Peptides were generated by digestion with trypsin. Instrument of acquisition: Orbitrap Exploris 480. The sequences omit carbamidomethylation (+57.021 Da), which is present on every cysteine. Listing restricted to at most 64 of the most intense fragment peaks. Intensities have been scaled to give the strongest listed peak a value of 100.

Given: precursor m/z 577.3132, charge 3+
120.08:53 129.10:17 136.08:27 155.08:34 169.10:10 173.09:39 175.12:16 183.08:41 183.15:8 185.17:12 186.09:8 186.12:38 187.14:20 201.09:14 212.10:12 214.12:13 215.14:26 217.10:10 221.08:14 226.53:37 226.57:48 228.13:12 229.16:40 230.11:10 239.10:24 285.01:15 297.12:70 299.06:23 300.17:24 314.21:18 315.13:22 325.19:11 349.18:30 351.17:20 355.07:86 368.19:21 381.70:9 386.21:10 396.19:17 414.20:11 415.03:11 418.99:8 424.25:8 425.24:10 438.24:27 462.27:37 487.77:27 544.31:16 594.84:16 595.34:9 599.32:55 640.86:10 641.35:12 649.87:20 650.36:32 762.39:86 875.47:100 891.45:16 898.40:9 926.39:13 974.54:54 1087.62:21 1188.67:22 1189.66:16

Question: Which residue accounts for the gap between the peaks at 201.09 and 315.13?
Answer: Between the peaks lies a gap of 114.04, matching asparagine (N), for which the residue mass is 114.04.

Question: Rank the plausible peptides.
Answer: {"EANVQTLVLYHISSR": "confident, 99%"}

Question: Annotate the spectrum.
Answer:
136.08,immonium Y
173.09,a2
175.12,y1
183.08,b2-H2O
186.09,AN internal
186.12,NV-CO internal
187.14,TL-CO internal
201.09,b2
212.10,QT-H2O internal
214.12,NV internal
215.14,TL internal
228.13,VQ internal
230.11,QT internal
297.12,b3-H2O
300.17,y5²⁺
314.21,TLV internal
315.13,b3
349.18,y3
381.70,y6²⁺
396.19,b4-H2O
438.24,y7²⁺
462.27,y4
487.77,y8²⁺
544.31,y9²⁺
594.84,y10²⁺
599.32,y5
649.87,y11-H2O²⁺
650.36,y11-NH3²⁺
762.39,y6
875.47,y7
974.54,y8
1087.62,y9
1188.67,y10

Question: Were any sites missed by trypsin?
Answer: Count: 0.

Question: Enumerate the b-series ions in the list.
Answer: b2 and b3.